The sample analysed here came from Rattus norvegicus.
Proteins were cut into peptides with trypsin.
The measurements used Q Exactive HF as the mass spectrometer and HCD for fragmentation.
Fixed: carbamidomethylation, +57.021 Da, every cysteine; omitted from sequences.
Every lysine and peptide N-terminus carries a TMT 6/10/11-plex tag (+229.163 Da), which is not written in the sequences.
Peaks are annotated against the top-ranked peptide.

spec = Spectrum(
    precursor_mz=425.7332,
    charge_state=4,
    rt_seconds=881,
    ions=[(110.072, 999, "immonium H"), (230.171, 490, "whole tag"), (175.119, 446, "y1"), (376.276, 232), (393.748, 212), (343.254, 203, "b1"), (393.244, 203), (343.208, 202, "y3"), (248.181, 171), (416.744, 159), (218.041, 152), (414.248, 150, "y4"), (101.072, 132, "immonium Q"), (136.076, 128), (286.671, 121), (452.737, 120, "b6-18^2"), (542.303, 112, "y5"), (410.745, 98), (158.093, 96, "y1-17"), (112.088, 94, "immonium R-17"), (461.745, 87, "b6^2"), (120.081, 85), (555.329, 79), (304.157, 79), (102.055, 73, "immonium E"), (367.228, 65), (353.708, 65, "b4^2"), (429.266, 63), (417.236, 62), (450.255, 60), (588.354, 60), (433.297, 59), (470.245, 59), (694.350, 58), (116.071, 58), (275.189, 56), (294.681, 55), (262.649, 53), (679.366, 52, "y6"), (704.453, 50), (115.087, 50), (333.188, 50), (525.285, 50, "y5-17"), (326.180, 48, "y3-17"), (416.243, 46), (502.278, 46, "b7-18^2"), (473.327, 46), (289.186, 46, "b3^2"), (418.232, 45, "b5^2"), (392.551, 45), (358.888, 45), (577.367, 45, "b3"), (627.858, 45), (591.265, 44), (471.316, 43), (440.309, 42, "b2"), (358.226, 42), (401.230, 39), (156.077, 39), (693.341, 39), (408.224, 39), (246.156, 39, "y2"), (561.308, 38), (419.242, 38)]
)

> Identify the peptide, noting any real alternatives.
{"IPHEESVHQAPAR": "99%"}

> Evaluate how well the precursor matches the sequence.
That is an error of +1.9 ppm, since the calculated m/z is 425.7324.

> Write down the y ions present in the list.
y1, y2, y3, y4, y5 and y6.

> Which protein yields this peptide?
Zinc finger protein 777 (Zfp777, A0A8I5ZP65), residues 176 to 188.